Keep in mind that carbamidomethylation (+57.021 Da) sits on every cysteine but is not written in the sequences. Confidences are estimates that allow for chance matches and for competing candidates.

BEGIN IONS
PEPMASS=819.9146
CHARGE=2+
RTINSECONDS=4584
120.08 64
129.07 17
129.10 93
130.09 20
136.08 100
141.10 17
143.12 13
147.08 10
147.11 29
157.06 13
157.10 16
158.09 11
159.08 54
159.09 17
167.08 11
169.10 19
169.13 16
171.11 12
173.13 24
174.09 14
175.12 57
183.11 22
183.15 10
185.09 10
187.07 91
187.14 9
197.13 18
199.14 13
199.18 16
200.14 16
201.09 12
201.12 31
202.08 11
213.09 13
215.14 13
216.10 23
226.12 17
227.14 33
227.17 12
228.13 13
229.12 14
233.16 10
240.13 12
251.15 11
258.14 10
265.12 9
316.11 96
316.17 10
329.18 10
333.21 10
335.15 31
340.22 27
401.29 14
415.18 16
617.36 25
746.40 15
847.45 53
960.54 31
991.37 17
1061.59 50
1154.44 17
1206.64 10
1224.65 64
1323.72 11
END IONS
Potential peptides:
#1 DAEVYTITESELLR - 0.99
Modified residues: none
Molecular formula: C71H115N17O27
Share of listed intensity explained: 53%
From protein: Phosphomevalonate dehydratase large subunit-like domain-containing protein (TDE_2207, Q73KL1)
Observed mass: 1637.815 Da
Labelled peaks:
- 136.08: immonium Y
- 316.11: b3
- 187.07: b2
- 1224.65: y10
- 175.12: y1
- 159.08: a2
- 847.45: y7
- 1061.59: y9
- 960.54: y8
- 201.12: internal EV-CO
- 617.36: y5
- 197.13: internal TI-H2O
- 199.18: internal LL-CO
- 415.18: b4
- 746.40: y6
- 401.29: y3
- 229.12: internal EV
- 215.14: internal TI
- 227.17: internal LL
- 201.09: internal AE
- 1323.72: y11
- 158.09: y1-NH3
- 1206.64: y10-H2O
- 265.12: internal YT
- 187.14: internal TI-CO

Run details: Sample origin: Treponema denticola ATCC 35405. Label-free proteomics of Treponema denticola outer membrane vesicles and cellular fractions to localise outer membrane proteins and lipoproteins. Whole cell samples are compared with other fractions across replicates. The sample: strain: ATCC 35405. Digestion enzyme: trypsin. MS instrument: Q Exactive.